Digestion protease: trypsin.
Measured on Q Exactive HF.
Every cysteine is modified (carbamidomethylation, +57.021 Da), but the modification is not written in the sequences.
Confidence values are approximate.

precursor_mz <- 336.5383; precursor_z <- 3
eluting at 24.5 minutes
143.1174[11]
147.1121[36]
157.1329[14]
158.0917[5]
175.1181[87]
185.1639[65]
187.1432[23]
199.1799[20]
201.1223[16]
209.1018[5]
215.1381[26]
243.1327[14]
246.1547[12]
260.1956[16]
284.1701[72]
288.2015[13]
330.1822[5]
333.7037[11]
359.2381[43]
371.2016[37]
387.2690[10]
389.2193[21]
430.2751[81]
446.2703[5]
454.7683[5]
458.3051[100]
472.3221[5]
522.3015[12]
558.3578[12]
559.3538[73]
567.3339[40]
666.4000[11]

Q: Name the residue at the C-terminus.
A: Arginine, i.e. R.

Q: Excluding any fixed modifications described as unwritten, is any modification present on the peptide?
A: No, none to report.

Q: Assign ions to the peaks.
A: 175.1181 = y1; 246.1547 = y2; 359.2381 = y3; 430.2751 = y4; 567.3339 = y5; 284.1701 = y5++; 666.4000 = y6; 333.7037 = y6++; 454.7683 = y8++; 158.0917 = y1-NH3; 389.2193 = y7-H2O++; 185.1639 = a2; 209.1018 = int. HA; 215.1381 = int. IE-CO; 243.1327 = int. IE

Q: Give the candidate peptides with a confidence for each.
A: VIEVHAIAR (very high)